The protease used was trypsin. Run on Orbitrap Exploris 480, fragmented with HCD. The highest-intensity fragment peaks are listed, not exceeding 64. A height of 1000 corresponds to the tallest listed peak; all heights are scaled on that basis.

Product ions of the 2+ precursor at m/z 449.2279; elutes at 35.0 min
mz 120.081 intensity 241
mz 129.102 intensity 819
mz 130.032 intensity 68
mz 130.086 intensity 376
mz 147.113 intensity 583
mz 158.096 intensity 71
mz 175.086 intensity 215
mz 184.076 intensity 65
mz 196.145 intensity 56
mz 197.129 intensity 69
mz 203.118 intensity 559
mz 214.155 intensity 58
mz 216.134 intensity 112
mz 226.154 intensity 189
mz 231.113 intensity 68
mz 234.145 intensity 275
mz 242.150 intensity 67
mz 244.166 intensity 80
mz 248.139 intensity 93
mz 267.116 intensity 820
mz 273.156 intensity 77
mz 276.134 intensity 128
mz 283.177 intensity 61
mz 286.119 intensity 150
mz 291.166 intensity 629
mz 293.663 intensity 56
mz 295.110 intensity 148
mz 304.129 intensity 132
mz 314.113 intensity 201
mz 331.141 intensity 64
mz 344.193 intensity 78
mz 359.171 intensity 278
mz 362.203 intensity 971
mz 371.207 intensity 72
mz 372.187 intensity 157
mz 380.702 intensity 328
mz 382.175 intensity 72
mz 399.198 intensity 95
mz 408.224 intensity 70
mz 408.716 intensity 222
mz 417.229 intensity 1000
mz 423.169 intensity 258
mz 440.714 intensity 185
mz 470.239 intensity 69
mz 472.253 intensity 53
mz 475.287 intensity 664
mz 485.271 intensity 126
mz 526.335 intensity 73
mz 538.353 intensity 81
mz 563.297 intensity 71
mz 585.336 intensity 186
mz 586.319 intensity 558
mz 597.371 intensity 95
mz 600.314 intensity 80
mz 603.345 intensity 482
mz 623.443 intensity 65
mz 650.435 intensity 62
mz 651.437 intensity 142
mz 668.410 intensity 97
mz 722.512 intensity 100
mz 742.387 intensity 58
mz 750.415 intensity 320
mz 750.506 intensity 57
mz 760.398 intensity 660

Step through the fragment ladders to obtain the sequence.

The precursor, m/z 449.2279 with charge state 2+, has neutral mass 896.441 Da.

y ladder from the C-terminus, baseline water + proton = 19.018:
y1 147.113: +128.095 = K
y2 234.145: +87.032 = S
y3 291.166: +57.021 = G
y4 362.203: +71.037 = A
y5 475.287: +113.084 = L/I
y6 603.345: +128.058 = Q
y7 750.415: +147.070 = F
The last y ion falls 147.03 short of MH+, which corresponds to M(+15.99)

From a start of one proton (1.007), the b ions read from the N-terminal end:
b2 295.110: +294.103 = a gap that may be F + M(+15.99), or M + Y (this step gives no order)
b3 423.169: +128.059 = Q

matched_peptide = M(+15.99)FQIAGSK; calculated_mass = 896.443 Da. The ladders do not distinguish L from I.

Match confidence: 99%
Peaks accounted for: 120.081 is imm F | 129.102 is y1-H2O | 130.086 is y1-NH3 | 147.113 is y1 | 214.155 is internal-QI-CO | 216.134 is y2-H2O | 231.113 is b2-CH4SO | 234.145 is y2 | 242.150 is internal-QI | 248.139 is internal-FQ-CO | 267.116 is a2 | 273.156 is y3-H2O | 276.134 is internal-FQ | 291.166 is y3 | 293.663 is y6-NH3²⁺ | 295.110 is b2 | 344.193 is y4-H2O | 359.171 is b3-CH4SO | 362.203 is y4 | 417.229 is parent-CH4SO²⁺ | 423.169 is b3 | 440.714 is parent-NH3²⁺ | 472.253 is b4-CH4SO | 475.287 is y5 | 585.336 is y6-H2O | 586.319 is y6-NH3 | 600.314 is b6-CH4SO | 603.345 is y6 | 750.415 is y7
Probable co-eluting peptide: KTWFIAAGPKPK, 3+, precursor 448.60. Ions: 244.166 is y2 | 526.335 is y5 | 563.297 is b4 | 597.371 is y6 | 668.410 is y7